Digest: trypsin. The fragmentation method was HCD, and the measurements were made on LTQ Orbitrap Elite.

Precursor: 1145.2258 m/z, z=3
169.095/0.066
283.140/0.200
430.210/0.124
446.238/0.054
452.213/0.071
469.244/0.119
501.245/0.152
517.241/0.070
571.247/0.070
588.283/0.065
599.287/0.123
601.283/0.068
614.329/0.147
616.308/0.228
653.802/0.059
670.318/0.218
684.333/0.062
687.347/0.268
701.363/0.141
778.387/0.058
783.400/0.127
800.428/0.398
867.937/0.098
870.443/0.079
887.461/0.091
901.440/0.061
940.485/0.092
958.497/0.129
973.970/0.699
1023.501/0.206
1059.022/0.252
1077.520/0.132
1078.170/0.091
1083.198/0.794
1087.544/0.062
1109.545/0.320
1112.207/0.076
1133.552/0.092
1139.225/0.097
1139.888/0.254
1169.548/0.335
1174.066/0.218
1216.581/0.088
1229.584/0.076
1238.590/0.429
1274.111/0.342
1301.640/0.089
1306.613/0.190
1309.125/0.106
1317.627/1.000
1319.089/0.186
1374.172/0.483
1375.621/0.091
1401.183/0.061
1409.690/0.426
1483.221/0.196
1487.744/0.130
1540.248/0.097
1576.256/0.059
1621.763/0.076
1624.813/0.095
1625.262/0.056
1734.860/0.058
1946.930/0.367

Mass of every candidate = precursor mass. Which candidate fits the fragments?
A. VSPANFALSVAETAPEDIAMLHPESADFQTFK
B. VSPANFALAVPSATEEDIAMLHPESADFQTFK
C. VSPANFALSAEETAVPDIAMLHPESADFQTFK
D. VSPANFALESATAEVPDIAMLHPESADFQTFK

C

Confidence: high, 99%
Fragment ions: 1317.63 (b13), 1083.20 (y30 3+), 973.97 (y17 2+), 1374.17 (y25 2+), 1238.59 (y22 2+), 1409.69 (y26 2+), 800.43 (b8), 1946.93 (y17), 1274.11 (y23 2+), 1169.55 (y10), 1109.55 (y20 2+), 687.35 (b7), 1059.02 (y19 2+), 616.31 (b6), 1174.07 (y21 2+), 670.32 (b7-NH3), 1023.50 (y18 2+), 283.14 (internal-PAN), 1483.22 (y27 2+), 1306.61 (y11), 501.25 (internal-PANFA), 614.33 (internal-PANFAL), 1487.74 (b15), 958.50 (b10), 783.40 (b8-NH3), 430.21 (internal-PANF), 599.29 (b6-NH3), 469.24 (b5), 1309.13 (y24-NH3 2+), 867.94 (y15 2+), 1540.25 (y28 2+), 1139.23 (precursor-H2O 3+), 940.49 (b10-H2O), 887.46 (b9), 1216.58 (b12), 870.44 (b9-NH3), 1229.58 (y22-H2O 2+), 1621.76 (y14), 1112.21 (y31 3+), 452.21 (b5-NH3), 169.10 (b2-H2O), 1087.54 (b11), 1401.18 (y26-NH3 2+), 653.80 (y11 2+), 1734.86 (y15), 446.24 (internal-NFAL)